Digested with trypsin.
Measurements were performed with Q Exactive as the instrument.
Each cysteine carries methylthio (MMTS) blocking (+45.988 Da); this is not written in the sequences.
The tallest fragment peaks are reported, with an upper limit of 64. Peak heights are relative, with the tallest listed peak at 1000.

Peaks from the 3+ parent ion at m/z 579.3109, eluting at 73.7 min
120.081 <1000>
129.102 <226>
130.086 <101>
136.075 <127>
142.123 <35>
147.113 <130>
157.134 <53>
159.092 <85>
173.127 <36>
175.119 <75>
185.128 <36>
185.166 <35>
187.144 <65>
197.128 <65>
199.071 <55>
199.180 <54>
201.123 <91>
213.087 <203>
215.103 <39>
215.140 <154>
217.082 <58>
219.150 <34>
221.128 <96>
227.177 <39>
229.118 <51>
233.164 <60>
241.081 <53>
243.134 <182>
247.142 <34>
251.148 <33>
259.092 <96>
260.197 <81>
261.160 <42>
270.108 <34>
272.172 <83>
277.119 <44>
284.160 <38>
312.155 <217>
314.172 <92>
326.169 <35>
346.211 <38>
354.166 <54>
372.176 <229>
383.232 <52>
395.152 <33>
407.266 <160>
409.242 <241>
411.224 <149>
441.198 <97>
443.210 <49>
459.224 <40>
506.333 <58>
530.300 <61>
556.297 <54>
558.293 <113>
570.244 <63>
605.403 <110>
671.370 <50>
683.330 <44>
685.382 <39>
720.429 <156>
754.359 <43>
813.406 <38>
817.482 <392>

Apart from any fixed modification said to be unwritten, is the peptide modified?
Modifications to report: none.

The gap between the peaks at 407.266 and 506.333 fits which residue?
Difference 99.067, in line with valine (V) (residue mass 99.068).

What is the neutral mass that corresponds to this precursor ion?
Mass (neutral) 1734.911 Da, computed as (m/z − 1.00728) × 3.

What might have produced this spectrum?
#1 IEELASEFPDVVFLK | 99%

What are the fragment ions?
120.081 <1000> [imm F]
129.102 <226> [y1-H2O]
130.086 <101> [y1-NH3]
136.075 <127> [unassigned]
142.123 <35> [unassigned]
147.113 <130> [y1]
157.134 <53> [int. LA-CO]
159.092 <85> [unassigned]
173.127 <36> [unassigned]
175.119 <75> [unassigned]
185.128 <36> [int. LA]
185.166 <35> [unassigned]
187.144 <65> [unassigned]
197.128 <65> [unassigned]
199.071 <55> [int. SE-H2O]
199.180 <54> [unassigned]
201.123 <91> [unassigned]
213.087 <203> [int. PD]
215.103 <39> [int. DV]
215.140 <154> [a2]
217.082 <58> [int. SE]
219.150 <34> [int. VF-CO]
221.128 <96> [unassigned]
227.177 <39> [unassigned]
229.118 <51> [unassigned]
233.164 <60> [int. FL-CO]
241.081 <53> [int. EE-H2O]
243.134 <182> [b2]
247.142 <34> [int. VF]
251.148 <33> [unassigned]
259.092 <96> [int. EE]
260.197 <81> [y2]
261.160 <42> [int. FL]
270.108 <34> [unassigned]
272.172 <83> [unassigned]
277.119 <44> [int. EF]
284.160 <38> [unassigned]
312.155 <217> [int. PDV]
314.172 <92> [int. ELA]
326.169 <35> [unassigned]
346.211 <38> [int. VVF]
354.166 <54> [b3-H2O]
372.176 <229> [b3]
383.232 <52> [unassigned]
395.152 <33> [unassigned]
407.266 <160> [y3]
409.242 <241> [y7++]
411.224 <149> [int. PDVV]
441.198 <97> [unassigned]
443.210 <49> [int. EELA]
459.224 <40> [int. FPDV]
506.333 <58> [y4]
530.300 <61> [unassigned]
556.297 <54> [b5]
558.293 <113> [int. PDVVF]
570.244 <63> [unassigned]
605.403 <110> [y5]
671.370 <50> [unassigned]
683.330 <44> [unassigned]
685.382 <39> [unassigned]
720.429 <156> [y6]
754.359 <43> [b7-H2O]
813.406 <38> [unassigned]
817.482 <392> [y7]